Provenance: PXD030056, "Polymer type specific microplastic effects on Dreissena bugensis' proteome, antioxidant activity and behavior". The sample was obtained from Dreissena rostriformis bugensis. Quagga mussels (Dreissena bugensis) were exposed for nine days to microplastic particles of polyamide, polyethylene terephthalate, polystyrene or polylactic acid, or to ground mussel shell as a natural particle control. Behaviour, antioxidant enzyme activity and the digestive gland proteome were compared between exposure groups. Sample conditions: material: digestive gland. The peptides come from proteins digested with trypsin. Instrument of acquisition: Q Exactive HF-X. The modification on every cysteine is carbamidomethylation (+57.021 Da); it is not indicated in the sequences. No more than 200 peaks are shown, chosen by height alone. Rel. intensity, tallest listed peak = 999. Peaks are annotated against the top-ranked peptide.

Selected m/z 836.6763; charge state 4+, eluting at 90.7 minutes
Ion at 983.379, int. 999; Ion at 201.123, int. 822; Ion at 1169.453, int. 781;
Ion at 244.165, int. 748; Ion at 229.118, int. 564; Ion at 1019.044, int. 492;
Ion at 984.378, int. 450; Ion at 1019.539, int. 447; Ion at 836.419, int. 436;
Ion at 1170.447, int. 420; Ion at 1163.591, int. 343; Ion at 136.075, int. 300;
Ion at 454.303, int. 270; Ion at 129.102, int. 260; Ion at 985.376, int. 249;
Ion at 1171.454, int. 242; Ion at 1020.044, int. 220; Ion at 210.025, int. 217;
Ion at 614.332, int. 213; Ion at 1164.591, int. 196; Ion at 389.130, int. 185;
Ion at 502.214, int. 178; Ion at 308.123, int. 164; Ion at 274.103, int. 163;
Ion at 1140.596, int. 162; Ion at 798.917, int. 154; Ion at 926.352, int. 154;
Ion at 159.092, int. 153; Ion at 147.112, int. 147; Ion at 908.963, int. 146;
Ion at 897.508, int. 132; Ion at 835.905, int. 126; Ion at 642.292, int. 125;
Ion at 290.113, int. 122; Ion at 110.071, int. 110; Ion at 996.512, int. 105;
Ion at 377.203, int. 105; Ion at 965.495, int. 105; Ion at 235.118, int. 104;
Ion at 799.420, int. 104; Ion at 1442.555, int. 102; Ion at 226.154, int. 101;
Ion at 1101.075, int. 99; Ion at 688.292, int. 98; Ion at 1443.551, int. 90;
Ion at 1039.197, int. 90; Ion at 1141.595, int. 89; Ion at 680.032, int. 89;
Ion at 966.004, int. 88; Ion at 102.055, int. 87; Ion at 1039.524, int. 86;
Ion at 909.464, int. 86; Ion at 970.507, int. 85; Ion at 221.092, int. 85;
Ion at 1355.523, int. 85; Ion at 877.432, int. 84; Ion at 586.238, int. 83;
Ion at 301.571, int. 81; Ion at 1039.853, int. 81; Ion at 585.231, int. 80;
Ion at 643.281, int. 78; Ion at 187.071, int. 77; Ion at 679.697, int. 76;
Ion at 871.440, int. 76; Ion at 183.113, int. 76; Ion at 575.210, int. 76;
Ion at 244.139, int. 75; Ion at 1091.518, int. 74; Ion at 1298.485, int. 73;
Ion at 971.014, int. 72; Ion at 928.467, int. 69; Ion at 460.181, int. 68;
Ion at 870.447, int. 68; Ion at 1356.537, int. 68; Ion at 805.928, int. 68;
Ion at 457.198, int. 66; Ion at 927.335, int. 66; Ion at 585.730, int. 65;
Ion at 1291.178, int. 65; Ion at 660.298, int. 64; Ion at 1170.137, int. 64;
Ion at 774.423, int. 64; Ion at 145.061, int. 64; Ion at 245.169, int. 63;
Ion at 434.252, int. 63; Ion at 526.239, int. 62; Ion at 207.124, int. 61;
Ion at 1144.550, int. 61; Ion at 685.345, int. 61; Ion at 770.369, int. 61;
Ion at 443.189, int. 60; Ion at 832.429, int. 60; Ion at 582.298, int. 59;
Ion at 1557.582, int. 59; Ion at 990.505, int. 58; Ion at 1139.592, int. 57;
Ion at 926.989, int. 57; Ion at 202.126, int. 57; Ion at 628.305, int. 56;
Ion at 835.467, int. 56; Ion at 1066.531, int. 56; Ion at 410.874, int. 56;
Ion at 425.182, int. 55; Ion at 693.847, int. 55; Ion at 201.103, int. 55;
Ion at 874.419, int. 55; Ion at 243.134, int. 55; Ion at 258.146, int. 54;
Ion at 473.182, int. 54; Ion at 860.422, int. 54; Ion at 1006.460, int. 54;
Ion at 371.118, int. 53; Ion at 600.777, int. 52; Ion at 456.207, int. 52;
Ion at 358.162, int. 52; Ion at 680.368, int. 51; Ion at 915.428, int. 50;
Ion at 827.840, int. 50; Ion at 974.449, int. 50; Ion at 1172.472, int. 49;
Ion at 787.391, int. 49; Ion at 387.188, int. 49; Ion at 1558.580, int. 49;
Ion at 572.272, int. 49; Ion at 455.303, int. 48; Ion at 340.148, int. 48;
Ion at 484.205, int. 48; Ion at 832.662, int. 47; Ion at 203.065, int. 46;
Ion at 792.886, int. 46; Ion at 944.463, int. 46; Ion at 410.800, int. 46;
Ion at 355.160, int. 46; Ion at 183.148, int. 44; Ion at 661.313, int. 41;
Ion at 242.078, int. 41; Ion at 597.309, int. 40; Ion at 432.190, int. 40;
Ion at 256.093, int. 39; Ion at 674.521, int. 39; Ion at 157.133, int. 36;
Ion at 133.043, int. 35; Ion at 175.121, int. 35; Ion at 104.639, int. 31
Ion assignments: 147.112 [y1+]; 377.203 [y3+]; 774.423 [y7+]; 1066.531 [y9+]; 1163.591 [y10+]; 582.298 [y10++]; 798.917 [y14++]; 908.963 [y16++]; 965.495 [y17++]; 1101.075 [y20++]; 1039.197 [y27+++]; 229.118 [b2+]; 358.162 [b3+]; 473.182 [b4+]; 877.432 [b7+]; 1006.460 [b8+]; 572.272 [b9++]; 600.777 [b10++]; 792.886 [b14++]; 874.419 [b15++]; 661.313 [b17+++]; 1139.592 [b20++]; 129.102 [y1-H2O+]; 258.146 [y2-H2O+]; 871.440 [y15-H2O++]; 340.148 [b3-H2O+]; 642.292 [b11-H2O++]; 201.123 [a2+]; 832.429 [precursor-NH3++++]; 434.252 [int. PHAK]; 102.055 [immonium E]; 110.071 [immonium H]; 136.075 [immonium Y]; 202.126 [a2+ isotope]; 799.420 [y14++ isotope]; 909.464 [y16++ isotope]; 966.004 [y17++ isotope]; 1039.524 [y27+++ isotope]; 1039.853 [y27+++ 2nd isotope]; 1164.591 [y10+ isotope]
Possible identities: {"DLEDYKIEHGTIIGYPHAKPYEGNLLTEK": "confident, 99%"}
Elemental formula: C152H231N37O48
Calculated mass: 3342.6772 Da
Mass error: -0.3 ppm
Share of listed intensity explained: 29%
Bonds covered: 17 of 28
Protein match: glutamate dehydrogenase [NAD(P)(+)] (DPMN_024306, A0A9D4LPJ0)
Protein positions: 332-360
Observed mass: 3342.676 Da
Stretches of unproven order: D1-L2, Y5-I7, T11-I12, P16-H17, A18-K19, Y21-E22, G23-L26, T27-E28